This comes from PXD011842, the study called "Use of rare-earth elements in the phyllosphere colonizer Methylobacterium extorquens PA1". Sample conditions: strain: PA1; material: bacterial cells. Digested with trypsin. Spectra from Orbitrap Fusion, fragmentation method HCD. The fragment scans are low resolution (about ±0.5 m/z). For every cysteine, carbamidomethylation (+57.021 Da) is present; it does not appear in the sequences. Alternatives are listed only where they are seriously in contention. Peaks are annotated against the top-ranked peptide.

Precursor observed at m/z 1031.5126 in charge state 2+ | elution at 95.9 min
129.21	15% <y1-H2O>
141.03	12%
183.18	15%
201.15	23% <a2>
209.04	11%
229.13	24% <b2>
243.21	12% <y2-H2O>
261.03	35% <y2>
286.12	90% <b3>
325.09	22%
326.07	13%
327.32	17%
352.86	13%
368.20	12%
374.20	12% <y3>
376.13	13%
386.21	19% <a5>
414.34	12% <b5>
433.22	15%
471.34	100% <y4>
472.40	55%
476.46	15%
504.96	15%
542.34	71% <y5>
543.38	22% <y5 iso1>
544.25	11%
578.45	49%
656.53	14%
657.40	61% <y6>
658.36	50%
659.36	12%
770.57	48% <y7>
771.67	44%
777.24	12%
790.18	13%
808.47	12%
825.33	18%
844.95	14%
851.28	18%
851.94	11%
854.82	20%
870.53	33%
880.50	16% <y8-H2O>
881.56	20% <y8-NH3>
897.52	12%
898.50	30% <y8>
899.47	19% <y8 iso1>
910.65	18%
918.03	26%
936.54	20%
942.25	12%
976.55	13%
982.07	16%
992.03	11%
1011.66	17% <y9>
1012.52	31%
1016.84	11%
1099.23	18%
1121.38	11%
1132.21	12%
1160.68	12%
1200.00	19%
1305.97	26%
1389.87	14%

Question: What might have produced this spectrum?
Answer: DIGAGPYDDFLQIDAPINK (0.99)

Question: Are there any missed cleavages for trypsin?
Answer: None.

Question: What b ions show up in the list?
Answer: b2, b3 and b5.